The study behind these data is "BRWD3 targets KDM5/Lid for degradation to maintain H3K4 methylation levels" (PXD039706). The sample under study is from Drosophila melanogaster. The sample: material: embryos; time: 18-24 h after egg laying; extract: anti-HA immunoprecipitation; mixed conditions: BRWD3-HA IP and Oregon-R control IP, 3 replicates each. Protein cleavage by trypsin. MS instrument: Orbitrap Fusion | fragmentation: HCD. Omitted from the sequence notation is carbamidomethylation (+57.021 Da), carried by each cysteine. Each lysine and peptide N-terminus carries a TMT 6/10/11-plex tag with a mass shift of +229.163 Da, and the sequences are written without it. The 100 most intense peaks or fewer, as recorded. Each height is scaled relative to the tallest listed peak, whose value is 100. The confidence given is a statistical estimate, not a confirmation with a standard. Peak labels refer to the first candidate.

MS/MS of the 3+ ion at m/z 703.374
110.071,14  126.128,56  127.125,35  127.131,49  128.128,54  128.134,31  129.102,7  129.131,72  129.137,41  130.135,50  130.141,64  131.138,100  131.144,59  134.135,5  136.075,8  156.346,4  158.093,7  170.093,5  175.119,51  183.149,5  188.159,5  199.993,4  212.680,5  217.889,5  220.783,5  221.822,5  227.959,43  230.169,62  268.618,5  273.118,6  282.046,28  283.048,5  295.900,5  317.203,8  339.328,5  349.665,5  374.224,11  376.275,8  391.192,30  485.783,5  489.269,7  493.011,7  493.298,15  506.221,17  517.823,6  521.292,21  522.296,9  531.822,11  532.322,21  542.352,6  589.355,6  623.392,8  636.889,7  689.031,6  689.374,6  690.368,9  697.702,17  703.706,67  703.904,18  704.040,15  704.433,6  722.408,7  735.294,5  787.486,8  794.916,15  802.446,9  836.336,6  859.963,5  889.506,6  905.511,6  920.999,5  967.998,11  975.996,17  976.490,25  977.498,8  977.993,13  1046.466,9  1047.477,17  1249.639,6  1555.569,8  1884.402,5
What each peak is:
| m/z | ion |
|---|---|
| 126.128 | reporter ion |
| 127.125 | reporter ion |
| 127.131 | reporter ion |
| 128.128 | reporter ion |
| 128.134 | reporter ion |
| 129.131 | reporter ion |
| 129.137 | reporter ion |
| 130.135 | reporter ion |
| 130.141 | reporter ion |
| 131.138 | reporter ion |
| 131.144 | reporter ion |
| 158.093 | y1-NH3 |
| 175.119 | y1 |
| 230.169 | tag ion |
| 273.118 | y2-NH3 |
| 317.203 | b1 |
| 374.224 | b2 |
| 391.192 | y3 |
| 493.298 | a3 |
| 506.221 | y4 |
| 521.292 | b3 |
| 522.296 | b3 isotope |
| 531.822 | b6(2+) |
| 542.352 | PSK internal |
| 636.889 | b8(2+) |
| 697.702 | precursor-NH3(3+) |
| 735.294 | y6 |
| 836.336 | y7 |
| 1046.466 | y9 |
Likeliest peptide: SGFPSKPITNDDTDR [99%]
Modifications: only the fixed ones
Theoretical neutral mass: 2107.0951 Da
Matched intensity: 63%
Backbone bonds with an ion: 9 of 14
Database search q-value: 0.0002
Source protein: Coatomer subunit beta (betaCOP, P45437)
Protein positions: 610-624
Protein's organism: Drosophila melanogaster
Measured neutral mass: 2107.100 Da
Residues whose order the peaks leave open: P4-K6, P7-I8, N10-D11, T13-D14